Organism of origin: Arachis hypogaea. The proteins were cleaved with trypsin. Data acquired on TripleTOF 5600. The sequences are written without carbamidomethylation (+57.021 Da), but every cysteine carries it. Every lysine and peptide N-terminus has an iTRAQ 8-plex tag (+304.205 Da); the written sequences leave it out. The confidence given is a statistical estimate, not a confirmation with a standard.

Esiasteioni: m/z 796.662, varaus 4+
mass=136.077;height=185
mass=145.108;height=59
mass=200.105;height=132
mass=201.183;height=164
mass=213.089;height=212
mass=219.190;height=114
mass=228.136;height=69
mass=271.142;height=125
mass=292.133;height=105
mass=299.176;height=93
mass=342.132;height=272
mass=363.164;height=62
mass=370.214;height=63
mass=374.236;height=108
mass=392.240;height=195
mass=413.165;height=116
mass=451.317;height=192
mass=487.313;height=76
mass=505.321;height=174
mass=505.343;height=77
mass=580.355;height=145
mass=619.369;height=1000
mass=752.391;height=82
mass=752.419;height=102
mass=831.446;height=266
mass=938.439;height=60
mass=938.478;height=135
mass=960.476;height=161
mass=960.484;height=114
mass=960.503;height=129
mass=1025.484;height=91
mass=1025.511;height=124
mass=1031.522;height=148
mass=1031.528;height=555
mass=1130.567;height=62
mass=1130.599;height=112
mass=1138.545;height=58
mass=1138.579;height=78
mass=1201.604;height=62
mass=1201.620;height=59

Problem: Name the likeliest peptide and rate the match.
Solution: SINPDEAVAYGAAVQAAILSGEGDEK
Confidence in the match: near certain

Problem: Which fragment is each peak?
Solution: 136.077 [imm(Y)], 228.136 [int. IN], 363.164 [int. AYGA], 392.240 [b1], 413.165 [int. PDEA], 451.317 [y1], 487.313 [b2-H2O], 505.321 [b2], 580.355 [y2], 619.369 [b3], 752.391 [y12-H2O^2], 752.419 [y4], 831.446 [b5], 938.478 [y6], 960.503 [b6], 1025.511 [y7], 1031.528 [b7], 1130.599 [b8], 1138.579 [y8], 1201.620 [b9]